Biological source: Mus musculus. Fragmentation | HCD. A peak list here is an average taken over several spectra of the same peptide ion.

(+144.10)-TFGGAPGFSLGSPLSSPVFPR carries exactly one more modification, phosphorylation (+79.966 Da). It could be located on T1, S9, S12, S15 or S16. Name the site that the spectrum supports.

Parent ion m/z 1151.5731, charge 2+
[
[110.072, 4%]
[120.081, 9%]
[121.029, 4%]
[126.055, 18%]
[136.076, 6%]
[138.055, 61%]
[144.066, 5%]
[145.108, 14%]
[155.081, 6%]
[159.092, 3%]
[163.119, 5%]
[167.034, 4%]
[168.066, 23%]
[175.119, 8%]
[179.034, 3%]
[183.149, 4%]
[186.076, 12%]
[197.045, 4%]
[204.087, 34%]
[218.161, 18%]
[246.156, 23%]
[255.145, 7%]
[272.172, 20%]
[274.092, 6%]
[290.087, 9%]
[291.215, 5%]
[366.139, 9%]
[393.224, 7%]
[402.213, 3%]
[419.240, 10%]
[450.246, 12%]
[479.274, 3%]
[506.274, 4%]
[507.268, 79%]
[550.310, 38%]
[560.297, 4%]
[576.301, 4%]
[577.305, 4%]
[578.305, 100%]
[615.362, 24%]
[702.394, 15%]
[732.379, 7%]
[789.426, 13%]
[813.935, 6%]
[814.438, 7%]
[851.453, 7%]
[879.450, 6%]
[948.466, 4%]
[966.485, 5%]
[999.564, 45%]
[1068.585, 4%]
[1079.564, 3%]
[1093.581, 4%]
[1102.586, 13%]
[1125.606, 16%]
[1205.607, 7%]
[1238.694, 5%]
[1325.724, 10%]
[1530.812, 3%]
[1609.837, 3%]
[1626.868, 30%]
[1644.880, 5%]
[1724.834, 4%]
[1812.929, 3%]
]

The fragment evidence, b9 at 966.485 and b10 at 1079.564, agrees with S12 but not with S9. The assignment to S12 agrees with y7 at 789.426 and y9 at 999.564, while the assignment to S15 does not. There is a fit between y6 at 702.394, y7 at 789.426 and y9 at 999.564 and S12, and none between y6 at 702.394, y7 at 789.426 and y9 at 999.564 and S16. The residue carrying it is S12: (+144.10)-TFGGAPGFSLGS(+79.97)PLSSPVFPR.

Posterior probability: 99%
Assigned peaks: 175.119 -> y1, 272.172 -> y2, 419.240 -> y3, 615.362 -> y5, 702.394 -> y6, 789.426 -> y7, 999.564 -> y9, 1724.834 -> y16, 246.156 -> b1, 393.224 -> b2, 450.246 -> b3, 507.268 -> b4, 578.305 -> b5, 732.379 -> b7, 879.450 -> b8, 966.485 -> b9, 1079.564 -> b10, 255.145 -> y2-NH3, 402.213 -> y3-NH3, 1068.585 -> y10-H3PO4, 1125.606 -> y11-H3PO4, 1238.694 -> y12-H3PO4, 1325.724 -> y13-H3PO4, 1626.868 -> y16-H3PO4, 813.935 -> y16-H3PO4^2, 560.297 -> b5-H2O, 948.466 -> b9-H2O, 1205.607 -> b12-H3PO4, 218.161 -> a1, 479.274 -> a4, 550.310 -> a5, 851.453 -> a8, 1102.586 -> prec-H3PO4^2, 155.081 -> internal PG, 120.081 -> imm(F), 145.108 -> intact tag, 814.438 -> y16-H3PO4^2 isotope